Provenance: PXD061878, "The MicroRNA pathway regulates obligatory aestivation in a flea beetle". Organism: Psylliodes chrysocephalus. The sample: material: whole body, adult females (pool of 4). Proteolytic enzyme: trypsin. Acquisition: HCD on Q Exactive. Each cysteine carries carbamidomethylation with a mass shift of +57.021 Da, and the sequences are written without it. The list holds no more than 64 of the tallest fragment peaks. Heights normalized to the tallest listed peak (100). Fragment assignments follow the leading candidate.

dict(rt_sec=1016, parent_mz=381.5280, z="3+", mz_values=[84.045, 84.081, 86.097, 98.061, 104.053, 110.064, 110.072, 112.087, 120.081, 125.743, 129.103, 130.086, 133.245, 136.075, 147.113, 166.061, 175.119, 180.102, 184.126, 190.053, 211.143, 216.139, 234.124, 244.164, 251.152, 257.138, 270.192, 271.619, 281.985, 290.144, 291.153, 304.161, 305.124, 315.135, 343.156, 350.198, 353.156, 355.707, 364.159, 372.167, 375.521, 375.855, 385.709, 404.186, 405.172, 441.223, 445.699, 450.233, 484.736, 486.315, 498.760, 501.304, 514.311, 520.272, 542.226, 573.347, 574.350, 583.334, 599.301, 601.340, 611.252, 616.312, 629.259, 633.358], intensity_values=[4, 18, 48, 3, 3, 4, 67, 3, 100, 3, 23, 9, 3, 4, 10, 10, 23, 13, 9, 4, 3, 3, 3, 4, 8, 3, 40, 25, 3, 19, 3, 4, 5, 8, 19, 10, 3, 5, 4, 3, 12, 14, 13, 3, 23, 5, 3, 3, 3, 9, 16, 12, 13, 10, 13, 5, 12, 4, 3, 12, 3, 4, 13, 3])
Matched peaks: Imm-L/I (86.097) | Imm-H (110.072) | Imm-R-NH3 (112.087) | Imm-F (120.081) | y1 (175.119) | b3^2 (184.126) | internal-LP (211.143) | b2 (270.192) | y4^2 (271.619) | y2 (290.144) | y5^2 (315.135) | internal-FSH (372.167) | prec-H2O^3 (375.521) | prec-NH3^3 (375.855) | y3 (405.172) | b8^2 (484.736) | a4 (486.315) | b4 (514.311) | y4 (542.226) | a5 (573.347) | b5-H2O (583.334) | b5 (601.340) | y5-H2O (611.252) | y5 (629.259)
Best hit: RLPFSHN[Deamidated]DR
Estimated probability: 0.98
Modified residues: deamidation on N7 | Elemental formula: C49H75N17O15 | Calculated monoisotopic mass: 1141.5629 Da | Error: -0.6 ppm | Backbone bonds with an ion: 7 of 8 | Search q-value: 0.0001 | Protein: arginine kinase (PSYICH_LOCUS4145, A0A9P0CNS8) | Location: 256-264 | Species: Psylliodes chrysocephalus | Measured neutral mass: 1141.562 Da | Residues the ladder does not order: R1-L2